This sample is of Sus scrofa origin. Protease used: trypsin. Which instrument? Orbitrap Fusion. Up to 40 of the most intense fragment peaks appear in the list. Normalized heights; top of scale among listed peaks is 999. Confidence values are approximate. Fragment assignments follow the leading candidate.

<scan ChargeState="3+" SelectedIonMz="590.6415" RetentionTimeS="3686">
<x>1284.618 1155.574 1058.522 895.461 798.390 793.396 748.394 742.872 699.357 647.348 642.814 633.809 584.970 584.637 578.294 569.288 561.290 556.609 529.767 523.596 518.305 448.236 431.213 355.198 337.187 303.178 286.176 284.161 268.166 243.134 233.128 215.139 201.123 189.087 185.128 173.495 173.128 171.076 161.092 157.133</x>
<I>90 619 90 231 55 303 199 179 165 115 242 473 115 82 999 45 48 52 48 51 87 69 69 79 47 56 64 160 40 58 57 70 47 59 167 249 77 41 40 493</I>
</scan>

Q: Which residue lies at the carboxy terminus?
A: Arginine, i.e. R.

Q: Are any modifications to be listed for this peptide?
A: No modification to report.

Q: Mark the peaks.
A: y3 = 303.178, y5 = 518.305, y6 = 647.348, y7 = 748.394, y8 = 895.461, y8^2+ = 448.236, y9 = 1058.522, y9^2+ = 529.767, y10 = 1155.574, y10^2+ = 578.294, y11 = 1284.618, y11^2+ = 642.814, y12^2+ = 699.357, y13^2+ = 742.872, y14^2+ = 793.396, b2 = 185.128, b3 = 286.176, y10-18^2+ = 569.288, y11-18^2+ = 633.809, b3-18 = 268.166, b4-18 = 355.198, a2 = 157.133, p-18^3+ = 584.637, p-17^3+ = 584.970, int. TS-28 = 161.092, int. TS-18 = 171.076, int. SI-28 = 173.128, int. TS = 189.087, int. SI = 201.123, int. LT = 215.139, int. IE = 243.134, int. TSIE = 431.213

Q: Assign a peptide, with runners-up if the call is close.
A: ALTSIEPYFTESKGAR
Conf.: 0.99